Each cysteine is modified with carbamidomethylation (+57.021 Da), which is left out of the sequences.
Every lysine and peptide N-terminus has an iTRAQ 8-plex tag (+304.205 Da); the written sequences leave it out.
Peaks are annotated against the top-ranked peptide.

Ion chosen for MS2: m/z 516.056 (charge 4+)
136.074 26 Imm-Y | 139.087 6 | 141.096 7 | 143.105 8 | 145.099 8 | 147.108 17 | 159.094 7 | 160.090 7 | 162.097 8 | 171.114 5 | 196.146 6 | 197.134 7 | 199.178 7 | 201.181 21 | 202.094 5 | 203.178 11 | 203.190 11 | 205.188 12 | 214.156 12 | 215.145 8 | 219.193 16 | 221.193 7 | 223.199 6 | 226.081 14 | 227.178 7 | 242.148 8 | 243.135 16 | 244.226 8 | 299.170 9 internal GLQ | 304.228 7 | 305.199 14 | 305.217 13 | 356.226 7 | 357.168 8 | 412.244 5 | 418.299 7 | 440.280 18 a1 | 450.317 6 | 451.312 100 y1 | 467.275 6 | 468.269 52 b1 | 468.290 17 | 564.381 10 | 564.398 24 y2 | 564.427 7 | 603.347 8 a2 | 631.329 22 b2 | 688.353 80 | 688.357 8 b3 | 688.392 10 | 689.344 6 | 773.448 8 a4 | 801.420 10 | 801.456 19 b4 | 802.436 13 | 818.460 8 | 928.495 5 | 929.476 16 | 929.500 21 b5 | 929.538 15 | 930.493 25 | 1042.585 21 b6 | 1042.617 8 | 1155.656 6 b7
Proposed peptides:
  YYGLQILENVIK (very high)
Mods: only the fixed ones; Share of listed intensity explained: 38%; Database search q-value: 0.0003; From protein: Exportin-1 (Xpo1, Q6P5F9); Precursor neutral mass: 2060.195 Da

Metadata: Source species: Mus musculus. Sample details: material: cultured fibroblast cells; time: 24 h treatment; medium: DMEM with 10% fetal bovine serum; mixed in run: normal NIH-3T3 and Ras-transformed NIH-3T3 cells treated with vehicle (DMSO), geldanamycin, PU-H71 or pochoxime A. Proteolysis was carried out with trypsin. The measurements were made on TripleTOF 5600.